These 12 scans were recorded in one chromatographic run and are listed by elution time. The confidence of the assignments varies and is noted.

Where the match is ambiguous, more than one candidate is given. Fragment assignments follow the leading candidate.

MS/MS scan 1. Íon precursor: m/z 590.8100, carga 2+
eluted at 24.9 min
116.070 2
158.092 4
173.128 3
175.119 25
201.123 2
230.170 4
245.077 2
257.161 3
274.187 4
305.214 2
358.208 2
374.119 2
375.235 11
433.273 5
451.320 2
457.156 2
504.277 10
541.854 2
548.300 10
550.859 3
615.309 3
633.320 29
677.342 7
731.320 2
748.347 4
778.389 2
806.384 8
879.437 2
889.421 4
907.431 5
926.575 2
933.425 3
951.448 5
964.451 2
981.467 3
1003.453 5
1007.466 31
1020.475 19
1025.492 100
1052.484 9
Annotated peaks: 175.119 -> y1, 274.187 -> y2, 375.235 -> y3, 504.277 -> y4, 633.320 -> y5, 748.347 -> y6, 433.273 -> b1, 548.300 -> b2, 677.342 -> b3, 806.384 -> b4, 907.431 -> b5, 158.092 -> y1-NH3, 257.161 -> y2-NH3, 358.208 -> y3-NH3, 615.309 -> y5-H2O, 731.320 -> y6-NH3, 889.421 -> b5-H2O, 778.389 -> a4, 879.437 -> a5, 374.119 -> int(DEE), 305.214 -> whole tag
Best match: [TMTpro]-QDEETVR
Confidence: 0.99
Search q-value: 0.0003

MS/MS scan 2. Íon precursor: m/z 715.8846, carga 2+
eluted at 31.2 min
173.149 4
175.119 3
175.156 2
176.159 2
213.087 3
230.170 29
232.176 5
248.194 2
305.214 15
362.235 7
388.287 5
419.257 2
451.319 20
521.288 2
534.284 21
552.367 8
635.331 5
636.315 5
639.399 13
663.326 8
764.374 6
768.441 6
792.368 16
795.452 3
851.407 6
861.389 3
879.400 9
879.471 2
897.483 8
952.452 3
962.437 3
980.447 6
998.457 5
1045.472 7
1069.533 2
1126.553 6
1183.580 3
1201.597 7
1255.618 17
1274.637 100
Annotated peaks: 451.319 -> y1, 552.367 -> y2, 639.399 -> y3, 768.441 -> y4, 1069.533 -> y7, 362.235 -> b1, 663.326 -> b4, 792.368 -> b5, 879.400 -> b6, 980.447 -> b7, 861.389 -> b6-H2O, 962.437 -> b7-H2O, 635.331 -> a4, 764.374 -> a5, 851.407 -> a6, 952.452 -> a7, 305.214 -> whole tag
Best match: [TMTpro]-GEDGESTK[TMTpro]
Confidence: 0.75
Also possible: none of these 0.25

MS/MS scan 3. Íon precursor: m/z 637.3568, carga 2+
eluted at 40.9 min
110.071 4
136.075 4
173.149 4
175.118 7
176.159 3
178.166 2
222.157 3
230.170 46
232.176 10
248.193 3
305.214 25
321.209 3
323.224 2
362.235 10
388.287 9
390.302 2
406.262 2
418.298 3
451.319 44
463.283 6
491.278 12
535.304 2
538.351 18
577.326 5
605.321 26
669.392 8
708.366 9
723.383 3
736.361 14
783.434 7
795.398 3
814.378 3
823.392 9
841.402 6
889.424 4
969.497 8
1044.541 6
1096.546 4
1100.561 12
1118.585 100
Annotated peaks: 451.319 -> y1, 783.434 -> y5, 362.235 -> b1, 491.278 -> b2, 823.392 -> b6, 463.283 -> a2, 795.398 -> a6, 305.214 -> whole tag
Best match: [TMTpro]-GEAGM[Oxidation]GK[TMTpro]
Confidence: 0.90
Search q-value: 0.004

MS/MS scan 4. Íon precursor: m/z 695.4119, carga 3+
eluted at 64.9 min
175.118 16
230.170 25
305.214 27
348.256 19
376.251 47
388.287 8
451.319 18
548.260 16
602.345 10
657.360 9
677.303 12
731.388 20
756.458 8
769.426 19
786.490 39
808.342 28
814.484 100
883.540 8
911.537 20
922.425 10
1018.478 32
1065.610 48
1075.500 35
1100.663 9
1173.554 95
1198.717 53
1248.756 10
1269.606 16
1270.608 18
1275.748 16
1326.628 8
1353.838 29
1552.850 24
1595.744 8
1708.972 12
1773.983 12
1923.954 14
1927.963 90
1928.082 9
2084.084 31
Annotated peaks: 451.319 -> y1, 1353.838 -> y6, 1708.972 -> y9, 376.251 -> b1, 602.345 -> b3, 731.388 -> b4, 348.256 -> a1, 305.214 -> whole tag
Best match: [TMTpro]-APEEPPK[TMTpro]EFK[TMTpro]
Confidence: 0.90
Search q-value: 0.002

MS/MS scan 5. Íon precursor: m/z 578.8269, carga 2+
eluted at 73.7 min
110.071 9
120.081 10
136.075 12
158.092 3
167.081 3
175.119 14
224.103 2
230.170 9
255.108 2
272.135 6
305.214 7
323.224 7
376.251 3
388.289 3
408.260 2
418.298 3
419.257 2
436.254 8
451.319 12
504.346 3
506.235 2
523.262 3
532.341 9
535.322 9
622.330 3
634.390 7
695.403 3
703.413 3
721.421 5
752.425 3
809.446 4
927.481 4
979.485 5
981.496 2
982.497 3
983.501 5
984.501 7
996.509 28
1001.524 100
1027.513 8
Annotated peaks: 175.119 -> y1, 523.262 -> y4, 622.330 -> y5, 436.254 -> b1, 535.322 -> b2, 634.390 -> b3, 721.421 -> b4, 158.092 -> y1-NH3, 272.135 -> y2-NH3, 506.235 -> y4-NH3, 703.413 -> b4-H2O, 408.260 -> a1, 120.081 -> imm F, 305.214 -> whole tag
Best match: [TMTpro]-MVVSFNR
Confidence: 0.99
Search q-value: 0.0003

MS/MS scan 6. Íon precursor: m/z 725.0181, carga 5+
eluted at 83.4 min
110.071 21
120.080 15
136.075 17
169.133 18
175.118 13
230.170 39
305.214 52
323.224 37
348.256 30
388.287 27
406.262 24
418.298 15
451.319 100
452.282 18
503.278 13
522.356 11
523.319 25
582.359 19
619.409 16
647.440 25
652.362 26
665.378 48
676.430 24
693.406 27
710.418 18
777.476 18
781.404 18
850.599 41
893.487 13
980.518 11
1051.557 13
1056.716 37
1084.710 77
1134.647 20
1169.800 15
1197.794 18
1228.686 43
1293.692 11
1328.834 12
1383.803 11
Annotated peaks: 451.319 -> y1, 647.440 -> y3, 418.298 -> b1, 850.599 -> b2, 1084.710 -> b4, 1197.794 -> b5, 1328.834 -> b6, 1056.716 -> a4, 1169.800 -> a5, 110.071 -> imm H, 305.214 -> whole tag
Best match: [TMTpro]-IK[TMTpro]PHLMSQEVPEDWDK[TMTpro]QPVK[TMTpro]
Confidence: 0.90
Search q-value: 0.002

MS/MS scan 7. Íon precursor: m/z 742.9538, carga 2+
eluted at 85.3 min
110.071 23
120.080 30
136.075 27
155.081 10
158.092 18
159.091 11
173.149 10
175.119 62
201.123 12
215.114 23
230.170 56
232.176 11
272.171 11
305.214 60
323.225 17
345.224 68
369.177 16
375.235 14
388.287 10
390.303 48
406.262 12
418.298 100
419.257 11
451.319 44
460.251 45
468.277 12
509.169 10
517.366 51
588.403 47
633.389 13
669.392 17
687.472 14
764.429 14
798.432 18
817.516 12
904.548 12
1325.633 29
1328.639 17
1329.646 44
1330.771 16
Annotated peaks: 451.319 -> y1, 669.392 -> y3, 798.432 -> y4, 418.298 -> b1, 517.366 -> b2, 588.403 -> b3, 687.472 -> b4, 390.303 -> a1, 305.214 -> whole tag
Best match: [TMTpro]-LVAVESMK[TMTpro]
Confidence: 0.99
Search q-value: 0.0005

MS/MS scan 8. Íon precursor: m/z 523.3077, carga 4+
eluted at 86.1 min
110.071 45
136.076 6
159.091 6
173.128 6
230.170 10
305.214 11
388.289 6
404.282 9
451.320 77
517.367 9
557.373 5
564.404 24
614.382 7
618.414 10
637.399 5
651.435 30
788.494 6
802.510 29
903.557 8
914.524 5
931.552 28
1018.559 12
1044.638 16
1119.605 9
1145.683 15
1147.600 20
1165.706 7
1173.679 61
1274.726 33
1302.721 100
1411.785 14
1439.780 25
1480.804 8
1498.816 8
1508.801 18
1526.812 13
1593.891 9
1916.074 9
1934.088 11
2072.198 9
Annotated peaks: 451.320 -> y1, 564.404 -> y2, 651.435 -> y3, 788.494 -> y4, 802.510 -> b4, 931.552 -> b5, 1044.638 -> b6, 1173.679 -> b7, 1302.721 -> b8, 1439.780 -> b9, 1526.812 -> b10, 1498.816 -> y10-H2O, 557.373 -> b2-NH3, 914.524 -> b5-NH3, 1508.801 -> b10-H2O, 903.557 -> a5, 1145.683 -> a7, 1274.726 -> a8, 1411.785 -> a9, 110.071 -> imm H, 305.214 -> whole tag
Best match: [TMTpro]-RILDEIEEHSIK[TMTpro]
Confidence: 0.99
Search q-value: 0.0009

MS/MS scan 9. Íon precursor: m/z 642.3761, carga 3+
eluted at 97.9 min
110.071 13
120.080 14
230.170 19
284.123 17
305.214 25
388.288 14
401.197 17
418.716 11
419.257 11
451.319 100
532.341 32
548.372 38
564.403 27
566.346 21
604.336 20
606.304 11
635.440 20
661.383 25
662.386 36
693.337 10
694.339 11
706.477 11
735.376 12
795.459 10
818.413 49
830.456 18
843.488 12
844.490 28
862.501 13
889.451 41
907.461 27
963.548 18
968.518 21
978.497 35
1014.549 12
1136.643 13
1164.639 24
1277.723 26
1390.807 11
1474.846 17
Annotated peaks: 451.319 -> y1, 564.403 -> y2, 635.440 -> y3, 706.477 -> y4, 604.336 -> b3, 735.376 -> b4, 907.461 -> b6, 978.497 -> b7, 1474.846 -> y12-H2O, 818.413 -> b5-H2O, 889.451 -> b6-H2O, 305.214 -> whole tag
Best match: [TMTpro]-QGNMTAALQAALK[TMTpro]
Confidence: 0.99
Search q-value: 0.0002

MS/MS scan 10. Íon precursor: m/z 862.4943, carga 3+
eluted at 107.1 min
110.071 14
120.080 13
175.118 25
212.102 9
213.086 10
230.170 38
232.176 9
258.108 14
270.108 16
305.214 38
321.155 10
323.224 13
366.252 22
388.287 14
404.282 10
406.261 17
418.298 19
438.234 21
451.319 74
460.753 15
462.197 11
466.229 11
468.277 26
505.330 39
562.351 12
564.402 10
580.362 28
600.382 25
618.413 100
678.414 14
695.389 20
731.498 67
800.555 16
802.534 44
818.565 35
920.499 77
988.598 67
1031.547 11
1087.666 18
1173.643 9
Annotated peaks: 451.319 -> y1, 580.362 -> y2, 695.389 -> y3, 920.499 -> y5, 460.753 -> y5++, 1173.643 -> y8, 406.261 -> b1, 505.330 -> b2, 618.413 -> b3, 731.498 -> b4, 802.534 -> b5, 988.598 -> b7, 1087.666 -> b8, 562.351 -> y2-H2O, 213.086 -> int(PD), 258.108 -> int(AAD), 270.108 -> int(PDG), 466.229 -> int(PDGPV), 305.214 -> whole tag
Best match: [TMTpro]-TVLIAADVLPDGPVPQDEK[TMTpro]
Confidence: 0.99
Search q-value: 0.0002

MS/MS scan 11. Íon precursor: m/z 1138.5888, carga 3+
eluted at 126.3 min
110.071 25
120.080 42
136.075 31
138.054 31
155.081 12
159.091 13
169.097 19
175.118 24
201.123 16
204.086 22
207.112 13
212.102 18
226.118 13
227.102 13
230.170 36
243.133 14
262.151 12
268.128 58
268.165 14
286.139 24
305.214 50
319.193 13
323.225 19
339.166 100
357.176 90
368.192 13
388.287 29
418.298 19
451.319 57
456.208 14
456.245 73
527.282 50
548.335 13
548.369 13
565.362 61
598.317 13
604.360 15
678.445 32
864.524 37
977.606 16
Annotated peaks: 451.319 -> y1, 565.362 -> y2, 678.445 -> y3, 864.524 -> y4, 977.606 -> y5, 286.139 -> b3, 357.176 -> b4, 456.245 -> b5, 527.282 -> b6, 598.317 -> b7, 548.335 -> y2-NH3, 268.128 -> b3-H2O, 339.166 -> b4-H2O, 155.081 -> int(GP), 169.097 -> int(PA), 212.102 -> int(GGP), 226.118 -> int(PAG), 243.133 -> int(LE), 368.192 -> int(PGAAA), 456.208 -> int(PAGTE), 159.091 -> imm W, 305.214 -> whole tag
Best match: [Acetyl]-AATAVAAGTGSPAGTESAEGGPGAAAALELWLNK[TMTpro]
Confidence: 0.90
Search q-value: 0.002

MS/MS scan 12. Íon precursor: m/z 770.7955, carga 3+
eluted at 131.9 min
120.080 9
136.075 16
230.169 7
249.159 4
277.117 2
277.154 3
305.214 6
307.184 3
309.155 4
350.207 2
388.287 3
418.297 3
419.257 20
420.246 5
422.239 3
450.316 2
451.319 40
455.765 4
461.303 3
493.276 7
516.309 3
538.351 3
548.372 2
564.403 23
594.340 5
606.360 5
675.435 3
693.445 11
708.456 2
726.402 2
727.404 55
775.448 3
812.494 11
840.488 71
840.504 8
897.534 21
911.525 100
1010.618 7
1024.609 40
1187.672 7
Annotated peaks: 451.319 -> y1, 564.403 -> y2, 693.445 -> y3, 897.534 -> y5, 1010.618 -> y6, 419.257 -> b1, 516.309 -> b2, 727.404 -> b4, 840.488 -> b5, 911.525 -> b6, 1024.609 -> b7, 1187.672 -> b8, 675.435 -> y3-H2O, 812.494 -> a5, 249.159 -> int(LY-CO), 277.117 -> int(FE), 277.154 -> int(LY), 309.155 -> int(PPN), 422.239 -> int(PPNL), 493.276 -> int(PPNLA), 606.360 -> int(PPNLAL), 120.080 -> imm F, 136.075 -> imm Y, 305.214 -> whole tag
Best match: [TMTpro]-NPPNLALYLLGFELK[TMTpro]
Confidence: 0.99
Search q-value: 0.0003

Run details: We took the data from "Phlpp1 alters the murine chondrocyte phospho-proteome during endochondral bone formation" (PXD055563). The sample is from Mus musculus. Conditions of this sample: material: chondrocytes; extract: total protein (unenriched); fraction: 02. The proteins were cleaved with trypsin. Analysis was carried out on Orbitrap Fusion Lumos.